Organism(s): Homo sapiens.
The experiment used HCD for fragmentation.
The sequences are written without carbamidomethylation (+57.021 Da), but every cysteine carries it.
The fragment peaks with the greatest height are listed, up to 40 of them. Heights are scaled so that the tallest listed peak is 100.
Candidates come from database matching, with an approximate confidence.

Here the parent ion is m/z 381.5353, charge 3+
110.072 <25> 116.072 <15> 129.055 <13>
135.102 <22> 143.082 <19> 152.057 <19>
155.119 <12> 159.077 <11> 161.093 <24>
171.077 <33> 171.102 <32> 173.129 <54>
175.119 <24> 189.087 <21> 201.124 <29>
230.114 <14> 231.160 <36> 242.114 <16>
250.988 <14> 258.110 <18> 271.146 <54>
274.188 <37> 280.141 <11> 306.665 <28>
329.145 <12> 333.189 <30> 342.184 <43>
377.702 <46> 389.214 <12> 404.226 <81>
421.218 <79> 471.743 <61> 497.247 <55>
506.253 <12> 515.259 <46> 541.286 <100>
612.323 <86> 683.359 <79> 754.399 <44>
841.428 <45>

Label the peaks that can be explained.
y5 at 541.286; y6 at 612.323; y4 at 404.226; y9++ at 421.218; y7 at 683.359; y10++ at 471.743; y5++ at 271.146; a2 at 173.129; y8++ at 377.702; y11++ at 515.259; y9 at 841.428; y8 at 754.399; y7++ at 342.184; internal-ST-H2O at 171.077; y3 at 333.189; b2 at 201.124; y6++ at 306.665; imm(H) at 110.072; internal-ST-CO at 161.093; y1 at 175.119; internal-ST at 189.087; internal-AA at 143.082; internal-SAA at 230.114; y11-H2O++ at 506.253; internal-AAH at 280.141; internal-SA at 159.077

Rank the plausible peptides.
{"LSTSAAAHAASR": "99%"}

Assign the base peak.
m/z 541.286, ion y5, the last 5 residues (HAASR), charge 1+.

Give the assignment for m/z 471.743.
mz=471.743; ion=y10++; description=the last 10 residues (TSAAAHAASR), charge 2+

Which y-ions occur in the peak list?
y1, y3, y4, y5, y6, y7, y8, y9, y10 and y11.